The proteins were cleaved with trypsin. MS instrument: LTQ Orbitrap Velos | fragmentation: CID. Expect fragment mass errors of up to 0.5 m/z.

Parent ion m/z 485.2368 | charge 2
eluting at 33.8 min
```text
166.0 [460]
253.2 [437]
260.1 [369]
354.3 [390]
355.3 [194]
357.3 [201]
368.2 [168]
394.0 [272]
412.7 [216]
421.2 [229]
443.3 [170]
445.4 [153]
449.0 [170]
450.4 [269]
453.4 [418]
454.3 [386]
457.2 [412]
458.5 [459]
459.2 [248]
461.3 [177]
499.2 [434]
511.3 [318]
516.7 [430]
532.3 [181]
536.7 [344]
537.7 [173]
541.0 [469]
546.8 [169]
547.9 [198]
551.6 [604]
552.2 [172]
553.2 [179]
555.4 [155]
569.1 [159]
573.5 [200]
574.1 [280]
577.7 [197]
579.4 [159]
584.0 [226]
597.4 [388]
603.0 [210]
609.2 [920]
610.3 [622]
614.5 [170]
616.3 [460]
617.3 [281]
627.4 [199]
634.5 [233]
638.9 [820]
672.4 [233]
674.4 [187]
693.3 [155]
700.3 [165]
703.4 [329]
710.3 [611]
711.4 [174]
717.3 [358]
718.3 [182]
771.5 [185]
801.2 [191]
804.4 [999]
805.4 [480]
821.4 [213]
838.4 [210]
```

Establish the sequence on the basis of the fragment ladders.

The neutral mass of the precursor (m/z 485.2368, 2+) is 968.459 Da.

Reading from the C-terminal end, the y series starts at water plus a proton (19.018):
y1 166.0: +147.0 = F
y2 253.2: +87.2 = S
y3 354.3: +101.1 = T
y5 597.4: +243.1 = a gap, perhaps D + K/Q, or E + N, or G + W, or R + S
y6 710.3: +112.9 = L/I
y7 838.4: +128.1 = K/Q
Last y -> MH+ (whole peptide): 131.1 = M

b ions, from the N-terminus, starting at a proton (1.007):
b2 260.1: +259.1 = a gap, perhaps C + R, or K/Q + M
b ion 616.3: +356.2 = a gap, left open
b ion 717.3: +101.0 = T
b ion 804.4: +87.1 = S
Gap from the last b ion to MH+ - H2O: 147.1 = F

These singly charged ions give only part of the sequence: M(K/Q)L(243.1 Da)TSF. Any L could be I.

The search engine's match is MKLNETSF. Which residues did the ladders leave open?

- NE: calculated 243.086, observed 243.1
Calculated mass 968.464 Da; observed 968.459 Da.

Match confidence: 99%
What each peak is: y1 = 166.0, y2 = 253.2, y3 = 354.3, y5 = 597.4, y6 = 710.3, y7 = 838.4, b2 = 260.1, b5 = 616.3, b6 = 717.3, b7 = 804.4, y6-NH3 = 693.3, y7-NH3 = 821.4, b6-NH3 = 700.3, y6 13C = 711.4, b6 13C = 718.3, b7 13C = 805.4